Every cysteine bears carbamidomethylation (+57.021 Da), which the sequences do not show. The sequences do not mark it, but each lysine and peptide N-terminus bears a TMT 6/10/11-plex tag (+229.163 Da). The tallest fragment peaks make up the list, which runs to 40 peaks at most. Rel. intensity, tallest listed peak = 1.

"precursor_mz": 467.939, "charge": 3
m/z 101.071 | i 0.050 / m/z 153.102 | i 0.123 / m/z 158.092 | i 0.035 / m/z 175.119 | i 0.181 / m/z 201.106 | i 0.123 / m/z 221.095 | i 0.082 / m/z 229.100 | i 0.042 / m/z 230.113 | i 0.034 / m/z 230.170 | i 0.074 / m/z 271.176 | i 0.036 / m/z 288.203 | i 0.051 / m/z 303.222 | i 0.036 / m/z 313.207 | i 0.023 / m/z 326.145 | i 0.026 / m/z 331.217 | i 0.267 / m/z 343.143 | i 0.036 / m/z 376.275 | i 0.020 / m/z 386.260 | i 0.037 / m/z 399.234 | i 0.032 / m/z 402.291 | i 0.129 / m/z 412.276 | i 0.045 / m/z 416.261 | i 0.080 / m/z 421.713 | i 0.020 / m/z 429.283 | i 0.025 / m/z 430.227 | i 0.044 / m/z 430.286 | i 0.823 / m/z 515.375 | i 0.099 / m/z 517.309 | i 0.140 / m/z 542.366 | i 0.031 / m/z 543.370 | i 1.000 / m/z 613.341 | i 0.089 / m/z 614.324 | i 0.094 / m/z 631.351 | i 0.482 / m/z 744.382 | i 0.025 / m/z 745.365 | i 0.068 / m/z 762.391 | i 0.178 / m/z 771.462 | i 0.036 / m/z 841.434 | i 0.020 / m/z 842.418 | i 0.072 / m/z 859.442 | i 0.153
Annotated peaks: 175.119 = y1; 288.203 = y2; 416.261 = y3; 517.309 = y4; 631.351 = y5; 762.391 = y6; 859.442 = y7; 430.227 = y7++; 331.217 = b1; 430.286 = b2; 543.370 = b3; 771.462 = b5; 158.092 = y1-NH3; 271.176 = y2-NH3; 399.234 = y3-NH3; 613.341 = y5-H2O; 614.324 = y5-NH3; 744.382 = y6-H2O; 745.365 = y6-NH3; 841.434 = y7-H2O; 842.418 = y7-NH3; 421.713 = y7-NH3++; 412.276 = b2-H2O; 303.222 = a1; 402.291 = a2; 515.375 = a3; 201.106 = int. PM-CO; 229.100 = int. PM; 230.113 = int. TQ; 343.143 = int. PMN; 101.071 = immonium Q; 230.170 = whole tag
Best hit: TVLPMNTQIR
Match confidence: 99%
Modifications: only the fixed ones
Calculated monoisotopic mass: 1400.8013 Da
Matched intensity: 93%
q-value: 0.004
Observed mass: 1400.795 Da
Order not fixed by the main ion series: none

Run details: Sampled organism(s): Eriocheir sinensis. Conditions of this sample: material: androgenic gland. The protease here was trypsin. Instrument used: Q Exactive HF. Fragmentation used: HCD.